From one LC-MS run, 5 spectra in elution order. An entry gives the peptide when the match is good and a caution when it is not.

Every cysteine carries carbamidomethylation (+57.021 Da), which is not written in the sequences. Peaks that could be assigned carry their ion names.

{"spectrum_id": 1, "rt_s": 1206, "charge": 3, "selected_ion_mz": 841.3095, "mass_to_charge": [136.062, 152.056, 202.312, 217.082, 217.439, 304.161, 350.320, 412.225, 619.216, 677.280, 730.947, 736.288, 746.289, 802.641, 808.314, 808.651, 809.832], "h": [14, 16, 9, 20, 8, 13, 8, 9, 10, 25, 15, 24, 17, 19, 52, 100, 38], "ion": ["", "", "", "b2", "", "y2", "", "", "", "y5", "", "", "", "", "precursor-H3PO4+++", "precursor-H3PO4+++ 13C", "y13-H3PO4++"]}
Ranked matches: {"TDSEEQDKS[Phospho]RDEDNDEDEER via the M+1 peak": 0.55}

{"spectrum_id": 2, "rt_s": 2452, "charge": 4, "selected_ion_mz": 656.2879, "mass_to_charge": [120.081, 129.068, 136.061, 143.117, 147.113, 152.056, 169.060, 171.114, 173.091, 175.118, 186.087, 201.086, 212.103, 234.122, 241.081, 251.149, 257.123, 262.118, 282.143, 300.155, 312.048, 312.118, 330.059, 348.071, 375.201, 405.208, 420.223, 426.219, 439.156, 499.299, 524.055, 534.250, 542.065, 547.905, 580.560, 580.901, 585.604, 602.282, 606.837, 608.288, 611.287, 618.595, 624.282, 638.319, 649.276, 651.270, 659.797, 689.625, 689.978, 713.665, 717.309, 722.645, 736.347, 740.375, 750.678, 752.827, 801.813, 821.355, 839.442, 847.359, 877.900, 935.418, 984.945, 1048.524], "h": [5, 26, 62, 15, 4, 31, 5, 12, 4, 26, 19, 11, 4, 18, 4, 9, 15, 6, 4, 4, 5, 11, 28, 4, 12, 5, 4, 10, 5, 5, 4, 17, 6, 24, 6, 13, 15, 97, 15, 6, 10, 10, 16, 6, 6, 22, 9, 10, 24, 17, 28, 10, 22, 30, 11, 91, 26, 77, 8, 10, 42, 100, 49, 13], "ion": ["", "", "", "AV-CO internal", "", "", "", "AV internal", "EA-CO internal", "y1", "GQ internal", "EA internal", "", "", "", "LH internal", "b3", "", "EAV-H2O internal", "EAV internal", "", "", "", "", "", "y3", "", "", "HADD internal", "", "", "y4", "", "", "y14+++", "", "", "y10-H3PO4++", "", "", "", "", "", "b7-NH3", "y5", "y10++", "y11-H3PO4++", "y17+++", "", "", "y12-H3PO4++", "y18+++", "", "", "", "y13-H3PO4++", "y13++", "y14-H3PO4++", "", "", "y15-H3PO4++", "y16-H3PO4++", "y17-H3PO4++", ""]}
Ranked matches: {"AGQEAVVDLHADDSRIS[Phospho]EDETER": 0.80, "AGQEAVVDLHADDS[Phospho]RISEDETER": 0.20}
Same sequence; the site is what is uncertain.

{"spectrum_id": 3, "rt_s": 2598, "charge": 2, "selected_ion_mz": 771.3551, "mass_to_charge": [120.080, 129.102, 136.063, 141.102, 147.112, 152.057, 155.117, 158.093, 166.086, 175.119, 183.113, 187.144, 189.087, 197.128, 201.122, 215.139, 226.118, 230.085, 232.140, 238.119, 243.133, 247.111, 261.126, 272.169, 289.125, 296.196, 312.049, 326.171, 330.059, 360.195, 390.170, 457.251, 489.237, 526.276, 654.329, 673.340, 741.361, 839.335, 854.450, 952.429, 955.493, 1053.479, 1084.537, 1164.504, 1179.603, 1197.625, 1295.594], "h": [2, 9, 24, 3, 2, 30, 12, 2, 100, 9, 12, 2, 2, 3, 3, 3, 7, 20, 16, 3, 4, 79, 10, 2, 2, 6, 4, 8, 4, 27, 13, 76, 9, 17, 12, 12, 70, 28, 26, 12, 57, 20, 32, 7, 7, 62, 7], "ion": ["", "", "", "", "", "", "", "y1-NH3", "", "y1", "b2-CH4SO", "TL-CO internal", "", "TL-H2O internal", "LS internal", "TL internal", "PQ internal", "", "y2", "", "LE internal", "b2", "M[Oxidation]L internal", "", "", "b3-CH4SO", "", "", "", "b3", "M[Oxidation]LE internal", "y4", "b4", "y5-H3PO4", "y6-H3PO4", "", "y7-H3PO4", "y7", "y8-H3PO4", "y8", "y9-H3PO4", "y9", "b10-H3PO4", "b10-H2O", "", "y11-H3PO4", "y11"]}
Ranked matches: {"VM[Oxidation]LETLSQS[Phospho]PQGR": 0.99}

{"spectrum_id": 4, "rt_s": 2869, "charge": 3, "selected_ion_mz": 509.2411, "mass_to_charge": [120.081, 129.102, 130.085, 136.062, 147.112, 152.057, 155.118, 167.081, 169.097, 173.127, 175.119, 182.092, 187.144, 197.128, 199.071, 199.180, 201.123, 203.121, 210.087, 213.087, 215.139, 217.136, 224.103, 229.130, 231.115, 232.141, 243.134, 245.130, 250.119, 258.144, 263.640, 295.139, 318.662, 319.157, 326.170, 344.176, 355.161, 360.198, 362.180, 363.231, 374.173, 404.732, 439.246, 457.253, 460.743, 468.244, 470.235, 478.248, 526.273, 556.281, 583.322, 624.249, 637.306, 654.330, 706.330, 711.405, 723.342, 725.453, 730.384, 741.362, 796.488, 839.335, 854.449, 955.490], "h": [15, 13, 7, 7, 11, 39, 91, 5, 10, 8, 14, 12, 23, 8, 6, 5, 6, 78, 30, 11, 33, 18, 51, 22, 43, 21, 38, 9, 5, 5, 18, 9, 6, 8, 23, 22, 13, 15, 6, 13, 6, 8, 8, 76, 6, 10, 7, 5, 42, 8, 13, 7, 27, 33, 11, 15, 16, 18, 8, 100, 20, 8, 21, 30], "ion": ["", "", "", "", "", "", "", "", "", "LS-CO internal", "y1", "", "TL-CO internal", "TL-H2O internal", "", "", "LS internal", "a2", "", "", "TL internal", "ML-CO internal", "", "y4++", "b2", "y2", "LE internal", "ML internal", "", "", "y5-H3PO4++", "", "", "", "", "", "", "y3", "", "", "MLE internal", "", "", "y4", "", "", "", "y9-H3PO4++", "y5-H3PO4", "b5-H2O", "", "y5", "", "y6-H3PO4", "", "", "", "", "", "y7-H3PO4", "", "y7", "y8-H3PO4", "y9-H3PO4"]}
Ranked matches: {"VMLETLSQS[Phospho]PQGR": 0.99}

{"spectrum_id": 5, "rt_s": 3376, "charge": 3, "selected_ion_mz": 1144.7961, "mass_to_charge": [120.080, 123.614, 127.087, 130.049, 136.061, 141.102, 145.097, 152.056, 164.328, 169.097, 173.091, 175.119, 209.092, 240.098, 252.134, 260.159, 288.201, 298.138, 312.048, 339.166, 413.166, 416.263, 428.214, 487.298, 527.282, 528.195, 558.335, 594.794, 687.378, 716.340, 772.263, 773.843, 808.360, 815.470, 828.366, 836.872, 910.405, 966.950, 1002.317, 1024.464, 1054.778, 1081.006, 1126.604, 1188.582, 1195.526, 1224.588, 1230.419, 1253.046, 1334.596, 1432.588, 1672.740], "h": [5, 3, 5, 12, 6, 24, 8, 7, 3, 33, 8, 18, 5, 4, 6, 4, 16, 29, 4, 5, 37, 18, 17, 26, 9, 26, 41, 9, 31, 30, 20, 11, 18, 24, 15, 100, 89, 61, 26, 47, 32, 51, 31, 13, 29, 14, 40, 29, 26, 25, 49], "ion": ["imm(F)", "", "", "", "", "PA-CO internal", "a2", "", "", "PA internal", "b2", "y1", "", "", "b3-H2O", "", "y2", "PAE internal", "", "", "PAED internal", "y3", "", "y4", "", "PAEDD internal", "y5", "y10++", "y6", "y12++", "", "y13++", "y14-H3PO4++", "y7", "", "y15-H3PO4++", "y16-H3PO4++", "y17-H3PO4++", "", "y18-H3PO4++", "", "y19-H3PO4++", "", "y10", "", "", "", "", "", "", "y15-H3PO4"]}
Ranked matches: {"ATPAEDDEDDDIDLFGS[Phospho]DNEEEDKEAAQLR": 0.99}

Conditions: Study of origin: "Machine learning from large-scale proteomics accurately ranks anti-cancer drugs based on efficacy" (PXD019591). Sample source (organism): Homo sapiens. The sample: material: cancer cell line. The peptides result from digestion with trypsin. MS/MS acquired on Q Exactive Plus.